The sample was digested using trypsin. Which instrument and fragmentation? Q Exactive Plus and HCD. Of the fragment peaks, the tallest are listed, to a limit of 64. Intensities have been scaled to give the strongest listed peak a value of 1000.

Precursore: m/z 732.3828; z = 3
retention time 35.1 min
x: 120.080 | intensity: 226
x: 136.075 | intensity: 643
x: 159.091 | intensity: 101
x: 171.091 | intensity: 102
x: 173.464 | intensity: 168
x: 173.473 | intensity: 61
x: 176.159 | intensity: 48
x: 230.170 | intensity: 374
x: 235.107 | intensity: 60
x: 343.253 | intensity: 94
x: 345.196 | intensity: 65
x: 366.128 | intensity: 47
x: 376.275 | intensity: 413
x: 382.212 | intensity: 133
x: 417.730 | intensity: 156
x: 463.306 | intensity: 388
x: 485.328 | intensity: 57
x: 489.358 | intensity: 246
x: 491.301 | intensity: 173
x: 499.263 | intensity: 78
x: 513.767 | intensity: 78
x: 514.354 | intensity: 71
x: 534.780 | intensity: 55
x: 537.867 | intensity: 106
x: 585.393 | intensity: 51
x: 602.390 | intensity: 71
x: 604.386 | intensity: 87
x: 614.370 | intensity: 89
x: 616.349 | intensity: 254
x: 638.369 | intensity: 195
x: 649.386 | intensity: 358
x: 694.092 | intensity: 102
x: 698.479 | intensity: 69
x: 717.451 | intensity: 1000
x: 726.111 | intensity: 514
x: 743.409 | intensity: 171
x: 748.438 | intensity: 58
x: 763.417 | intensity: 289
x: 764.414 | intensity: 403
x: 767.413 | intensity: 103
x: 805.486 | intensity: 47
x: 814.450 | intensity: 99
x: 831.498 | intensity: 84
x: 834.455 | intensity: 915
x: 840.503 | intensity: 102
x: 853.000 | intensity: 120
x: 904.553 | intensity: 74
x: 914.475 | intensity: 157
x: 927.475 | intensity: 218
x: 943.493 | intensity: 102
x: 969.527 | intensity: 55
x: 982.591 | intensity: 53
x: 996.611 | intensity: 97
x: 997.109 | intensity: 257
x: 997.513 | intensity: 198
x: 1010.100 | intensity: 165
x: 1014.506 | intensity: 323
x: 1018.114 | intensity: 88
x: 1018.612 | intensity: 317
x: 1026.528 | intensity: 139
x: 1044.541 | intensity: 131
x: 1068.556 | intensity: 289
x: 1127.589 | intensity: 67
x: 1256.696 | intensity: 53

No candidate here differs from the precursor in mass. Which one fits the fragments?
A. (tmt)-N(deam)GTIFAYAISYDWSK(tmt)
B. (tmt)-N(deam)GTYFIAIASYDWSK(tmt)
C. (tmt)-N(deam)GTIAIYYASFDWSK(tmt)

Choice A, (tmt)-N(deam)GTIFAYAISYDWSK(tmt).

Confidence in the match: 99%
Assignments: b6 = 834.455 | immonium Y = 136.075 | y1 = 376.275 | y4 = 764.414 | y2 = 463.306 | whole tag = 230.170 | y3 = 649.386 | y6 = 1014.506 | b5 = 763.417 | b8 = 1068.556 | b4 = 616.349 | immonium F = 120.080 | y5 = 927.475 | b7 = 997.513 | immonium W = 159.091 | y7 = 1127.589 | b1 = 345.196 | internal-AY = 235.107 | a7 = 969.527 | internal-SYD = 366.128